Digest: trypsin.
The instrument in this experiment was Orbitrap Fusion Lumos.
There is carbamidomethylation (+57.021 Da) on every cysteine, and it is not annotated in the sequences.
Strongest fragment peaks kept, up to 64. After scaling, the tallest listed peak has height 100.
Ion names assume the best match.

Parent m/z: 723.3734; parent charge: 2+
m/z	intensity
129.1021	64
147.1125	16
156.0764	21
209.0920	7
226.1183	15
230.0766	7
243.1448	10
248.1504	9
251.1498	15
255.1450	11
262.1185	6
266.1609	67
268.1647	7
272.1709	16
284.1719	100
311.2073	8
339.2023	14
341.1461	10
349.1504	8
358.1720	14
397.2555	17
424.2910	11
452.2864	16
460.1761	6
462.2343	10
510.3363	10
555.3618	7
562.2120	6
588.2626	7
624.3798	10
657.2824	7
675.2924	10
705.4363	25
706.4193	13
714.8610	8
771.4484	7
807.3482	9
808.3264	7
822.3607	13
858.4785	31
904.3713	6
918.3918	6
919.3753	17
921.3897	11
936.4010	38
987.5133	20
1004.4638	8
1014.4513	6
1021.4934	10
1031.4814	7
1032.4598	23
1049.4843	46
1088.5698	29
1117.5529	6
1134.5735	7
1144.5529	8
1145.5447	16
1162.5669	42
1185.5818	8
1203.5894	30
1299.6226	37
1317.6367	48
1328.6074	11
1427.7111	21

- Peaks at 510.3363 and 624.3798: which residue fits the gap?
  The difference is 114.0435, which corresponds to asparagine (N), residue mass 114.0429.

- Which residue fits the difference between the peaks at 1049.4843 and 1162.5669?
  The interval measures 113.0826 and matches leucine or isoleucine (L/I), residue mass 113.0841.

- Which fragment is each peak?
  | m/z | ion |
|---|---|
| 147.1125 | y1+ |
| 284.1719 | y2+ |
| 397.2555 | y3+ |
| 510.3363 | y4+ |
| 624.3798 | y5+ |
| 771.4484 | y6+ |
| 858.4785 | y7+ |
| 987.5133 | y8+ |
| 1088.5698 | y9+ |
| 1203.5894 | y10+ |
| 1317.6367 | y11+ |
| 243.1448 | b2+ |
| 358.1720 | b3+ |
| 588.2626 | b5+ |
| 675.2924 | b6+ |
| 822.3607 | b7+ |
| 936.4010 | b8+ |
| 1049.4843 | b9+ |
| 1162.5669 | b10+ |
| 1299.6226 | b11+ |
| 129.1021 | y1-H2O+ |
| 266.1609 | y2-H2O+ |
| 1185.5818 | y10-H2O+ |
| 226.1183 | b2-NH3+ |
| 341.1461 | b3-NH3+ |
| 657.2824 | b6-H2O+ |
| 918.3918 | b8-H2O+ |
| 919.3753 | b8-NH3+ |
| 1031.4814 | b9-H2O+ |
| 1032.4598 | b9-NH3+ |
| 1144.5529 | b10-H2O+ |
| 1145.5447 | b10-NH3+ |
| 1021.4934 | a9+ |
| 1134.5735 | a10+ |
| 714.8610 | parent-NH3++ |
| 230.0766 | int ND |
| 251.1498 | int IH |
| 262.1185 | int FN |
| 349.1504 | int SFN |
| 462.2343 | int SFNL |

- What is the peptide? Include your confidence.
  KNDTESFNLIHK, probability 99%

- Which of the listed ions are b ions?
  b2, b3, b5, b6, b7, b8, b9, b10 and b11.

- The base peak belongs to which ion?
  Assignment for m/z 284.1719: y2+, i.e. the last 2 residues (HK), charge 1+.